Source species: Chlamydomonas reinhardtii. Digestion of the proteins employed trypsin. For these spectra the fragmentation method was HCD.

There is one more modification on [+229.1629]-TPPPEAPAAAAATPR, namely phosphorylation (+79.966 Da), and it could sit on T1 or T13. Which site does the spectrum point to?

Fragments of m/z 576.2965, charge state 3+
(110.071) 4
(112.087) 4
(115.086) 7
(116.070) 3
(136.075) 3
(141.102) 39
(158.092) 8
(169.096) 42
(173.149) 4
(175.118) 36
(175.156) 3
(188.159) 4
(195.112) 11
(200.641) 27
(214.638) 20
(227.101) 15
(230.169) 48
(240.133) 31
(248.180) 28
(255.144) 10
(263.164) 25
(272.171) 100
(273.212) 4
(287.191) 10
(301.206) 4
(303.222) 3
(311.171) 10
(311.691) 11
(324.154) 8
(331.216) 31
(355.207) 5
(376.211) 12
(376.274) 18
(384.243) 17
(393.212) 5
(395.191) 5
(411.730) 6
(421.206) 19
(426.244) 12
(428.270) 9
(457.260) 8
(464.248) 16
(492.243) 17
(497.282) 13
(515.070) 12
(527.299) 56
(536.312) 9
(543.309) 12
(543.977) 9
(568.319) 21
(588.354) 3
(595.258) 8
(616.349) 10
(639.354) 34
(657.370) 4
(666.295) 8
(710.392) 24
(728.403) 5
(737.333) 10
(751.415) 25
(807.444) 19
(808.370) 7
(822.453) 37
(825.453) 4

The modification must be on T13, not on T1, to fit b1+ at 331.216, b5+ at 751.415 and b6+ at 822.453. T13 is the site: [+229.1629]-TPPPEAPAAAAAT[+79.9663]PR.

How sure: near certain
Assigned peaks:
- y2+, 272.171
- tag ion, 230.169
- internal AP, 169.096
- internal AP-CO, 141.102
- b6+, 822.453
- y1+, 175.118
- y7-H3PO4+, 639.354
- b1+, 331.216
- internal APA, 240.133
- b5+, 751.415
- y8-H3PO4+, 710.392
- y6-H3PO4+, 568.319
- internal PPPE, 421.206
- y9-H3PO4+, 807.444
- internal PPPEA, 492.243
- internal PE, 227.101
- y5-H3PO4+, 497.282
- y4-H3PO4+, 426.244
- internal PP, 195.112
- y2-NH3+, 255.144
- y7+, 737.333
- internal APAA, 311.171
- b2+, 428.270
- y6+, 666.295
- y1-NH3+, 158.092
- y5+, 595.258
- internal PPE, 324.154
- y8+, 808.370
- y3-H3PO4+, 355.207
- internal PPEA, 395.191
- imm. R-NH3, 112.087
- a1+, 303.222